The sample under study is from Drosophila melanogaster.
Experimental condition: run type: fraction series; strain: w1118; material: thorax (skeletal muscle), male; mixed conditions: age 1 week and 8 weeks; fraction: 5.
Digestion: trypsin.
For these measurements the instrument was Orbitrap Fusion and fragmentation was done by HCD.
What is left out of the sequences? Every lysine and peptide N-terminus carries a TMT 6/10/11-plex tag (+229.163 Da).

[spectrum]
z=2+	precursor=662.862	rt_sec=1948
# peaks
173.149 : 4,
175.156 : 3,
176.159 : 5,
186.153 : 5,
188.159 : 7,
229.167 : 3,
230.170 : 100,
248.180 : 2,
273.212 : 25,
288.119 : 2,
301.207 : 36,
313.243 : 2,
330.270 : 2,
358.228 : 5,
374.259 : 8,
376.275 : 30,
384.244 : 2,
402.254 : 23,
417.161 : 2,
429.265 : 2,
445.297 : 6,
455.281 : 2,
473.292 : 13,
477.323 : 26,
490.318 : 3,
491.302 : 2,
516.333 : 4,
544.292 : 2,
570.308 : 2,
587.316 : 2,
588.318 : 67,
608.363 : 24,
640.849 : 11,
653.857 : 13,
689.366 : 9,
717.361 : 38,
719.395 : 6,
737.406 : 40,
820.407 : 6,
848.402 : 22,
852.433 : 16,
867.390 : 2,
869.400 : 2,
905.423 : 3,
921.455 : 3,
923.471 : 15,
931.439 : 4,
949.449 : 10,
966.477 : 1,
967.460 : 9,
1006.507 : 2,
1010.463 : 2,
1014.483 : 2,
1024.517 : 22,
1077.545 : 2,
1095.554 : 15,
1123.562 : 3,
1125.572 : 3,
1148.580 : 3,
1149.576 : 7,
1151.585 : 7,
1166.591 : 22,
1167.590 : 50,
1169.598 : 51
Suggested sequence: ATADEMTK - 99%
Share of listed intensity explained: 70%; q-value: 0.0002; Measured neutral mass: 1323.709 Da
Annotated peaks: intact tag 230.170, a1 273.212, int TAD 288.119, b1 301.207, a2 374.259, y1 376.275, b2-H2O 384.244, b2 402.254, int TADE 417.161, a3 445.297, b3-H2O 455.281, b3 473.292, y2 477.323, b4-H2O 570.308, b4 588.318, y3 608.363, precursor-H2O(2+) 653.857, a5 689.366, b5 717.361, y4-H2O 719.395, y4 737.406, a6 820.407, b6 848.402, y5 852.433, a7 921.455, y6 923.471, b7-H2O 931.439, b7 949.449, y7-H2O 1006.507, y7 1024.517